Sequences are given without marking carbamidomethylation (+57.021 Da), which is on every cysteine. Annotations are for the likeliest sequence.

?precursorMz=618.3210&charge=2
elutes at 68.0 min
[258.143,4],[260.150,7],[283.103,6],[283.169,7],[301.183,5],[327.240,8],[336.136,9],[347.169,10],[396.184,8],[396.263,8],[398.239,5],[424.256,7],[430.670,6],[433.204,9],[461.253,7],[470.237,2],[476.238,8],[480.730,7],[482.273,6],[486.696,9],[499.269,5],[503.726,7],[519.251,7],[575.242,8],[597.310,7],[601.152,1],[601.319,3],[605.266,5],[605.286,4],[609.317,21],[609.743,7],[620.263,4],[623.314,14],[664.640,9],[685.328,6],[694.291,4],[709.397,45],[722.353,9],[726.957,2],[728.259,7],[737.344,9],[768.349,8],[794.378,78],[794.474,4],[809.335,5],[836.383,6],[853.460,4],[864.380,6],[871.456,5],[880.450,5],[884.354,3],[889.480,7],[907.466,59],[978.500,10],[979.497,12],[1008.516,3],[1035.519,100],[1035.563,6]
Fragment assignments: 347.17: y(3) | 623.31: y(5) | 737.34: y(6) | 794.38: y(7) | 907.47: y(8) | 978.50: y(9) | 1035.52: y(10) | 258.14: b(3) | 889.48: b(9) | 424.26: b(5)-H2O | 871.46: b(9)-H2O | 609.32: parent-H2O(2+)
Top candidate: SIGAIGNYIGDR (confident)
Modifications: none
Molecular formula: C53H86N16O18
Intensity explained: 50%
Bonds covered: 7 of 11
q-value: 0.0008
Source protein: Iron complex outermembrane recepter protein (SAMN05444388_10520, A0A1M5NI94)
Residues: 649-660
Precursor neutral mass: 1234.627 Da

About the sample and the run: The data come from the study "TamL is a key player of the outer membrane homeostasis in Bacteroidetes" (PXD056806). Species sampled: Flavobacterium johnsoniae. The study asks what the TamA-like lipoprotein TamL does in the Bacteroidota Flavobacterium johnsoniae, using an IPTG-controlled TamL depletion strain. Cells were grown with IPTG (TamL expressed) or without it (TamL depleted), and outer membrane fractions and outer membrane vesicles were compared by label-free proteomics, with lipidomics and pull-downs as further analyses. Sample conditions: medium: CYE medium. The peptides result from digestion with trypsin. Instrument of acquisition: timsTOF Pro.